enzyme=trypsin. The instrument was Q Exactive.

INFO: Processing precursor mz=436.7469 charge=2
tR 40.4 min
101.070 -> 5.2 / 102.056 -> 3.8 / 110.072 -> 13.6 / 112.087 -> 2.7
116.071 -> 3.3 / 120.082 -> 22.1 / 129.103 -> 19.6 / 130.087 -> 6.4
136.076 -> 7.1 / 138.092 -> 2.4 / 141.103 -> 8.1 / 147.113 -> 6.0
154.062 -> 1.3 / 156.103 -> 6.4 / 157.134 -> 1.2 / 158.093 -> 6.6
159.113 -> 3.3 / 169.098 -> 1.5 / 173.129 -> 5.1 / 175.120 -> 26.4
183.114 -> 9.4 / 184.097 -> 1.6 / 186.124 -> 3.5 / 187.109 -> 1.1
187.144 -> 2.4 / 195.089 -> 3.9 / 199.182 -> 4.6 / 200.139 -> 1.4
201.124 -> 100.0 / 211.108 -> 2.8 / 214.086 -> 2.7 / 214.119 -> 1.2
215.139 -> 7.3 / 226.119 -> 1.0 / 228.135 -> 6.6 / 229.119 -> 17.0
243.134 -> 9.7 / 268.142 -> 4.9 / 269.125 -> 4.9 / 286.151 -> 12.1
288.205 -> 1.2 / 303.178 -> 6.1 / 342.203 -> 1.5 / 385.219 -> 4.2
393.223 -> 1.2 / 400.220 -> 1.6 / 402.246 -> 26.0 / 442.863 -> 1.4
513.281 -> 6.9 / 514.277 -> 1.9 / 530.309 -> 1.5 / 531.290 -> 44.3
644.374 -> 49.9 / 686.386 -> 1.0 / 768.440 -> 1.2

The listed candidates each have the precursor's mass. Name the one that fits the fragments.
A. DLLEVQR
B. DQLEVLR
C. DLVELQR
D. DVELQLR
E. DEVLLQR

Option A.

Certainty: 0.99
Fragment ions: 201.124: a2, 644.374: y5, 531.290: y4, 175.120: y1, 402.246: y3, 229.119: b2, 286.151: y2-NH3, 243.134: int(LE), 215.139: int(LE-CO), 513.281: y4-H2O, 158.093: y1-NH3, 228.135: int(VQ), 303.178: y2, 101.070: Q immonium, 385.219: y3-NH3, 102.056: E immonium, 211.108: b2-H2O, 112.087: R-NH3 immonium, 342.203: b3, 200.139: int(VQ-CO)